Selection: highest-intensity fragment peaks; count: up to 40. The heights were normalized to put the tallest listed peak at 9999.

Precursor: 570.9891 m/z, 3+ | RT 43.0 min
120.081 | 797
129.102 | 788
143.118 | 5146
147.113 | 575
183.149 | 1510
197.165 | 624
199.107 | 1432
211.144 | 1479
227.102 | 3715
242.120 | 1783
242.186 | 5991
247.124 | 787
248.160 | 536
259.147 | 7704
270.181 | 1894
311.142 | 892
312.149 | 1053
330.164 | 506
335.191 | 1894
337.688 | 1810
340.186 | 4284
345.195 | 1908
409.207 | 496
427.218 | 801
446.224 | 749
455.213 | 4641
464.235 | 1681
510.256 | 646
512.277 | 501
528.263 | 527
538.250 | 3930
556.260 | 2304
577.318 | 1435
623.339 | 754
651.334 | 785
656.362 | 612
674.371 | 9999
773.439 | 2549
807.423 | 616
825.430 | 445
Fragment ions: 129.10 y1-H2O, 143.12 a1, 147.11 y1, 183.15 int. PL-CO, 199.11 int. PE-CO, 211.14 int. PL, 227.10 int. PE, 242.19 a2, 248.16 y2, 270.18 b2, 330.16 int. LDT, 335.19 y3, 337.69 y6^2, 340.19 int. PEL, 427.22 int. PLES, 446.22 y4-H2O, 455.21 int. PELD, 464.24 y4, 528.26 int. PLEST, 556.26 int. PELDT, 577.32 y5, 656.36 y6-H2O, 674.37 y6, 773.44 y7, 807.42 b7-H2O, 825.43 b7
Ranked matches:
1. (+57.02)-LVPELDTIVPLESTK (70%)

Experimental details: Sample species: Homo sapiens. Experimental condition: strain: Flp-In 293 T-REx; material: cells; genotype: BirA*-GR3KR SUMOylation-deficient glucocorticoid receptor (K277,293,703R), tetracycline-inducible; treatment: vehicle (ethanol); time: 6 h; extract: Strep-Tactin biotin pull-down. The digestion used trypsin. Instrument: LTQ Orbitrap Elite (fragmentation by HCD).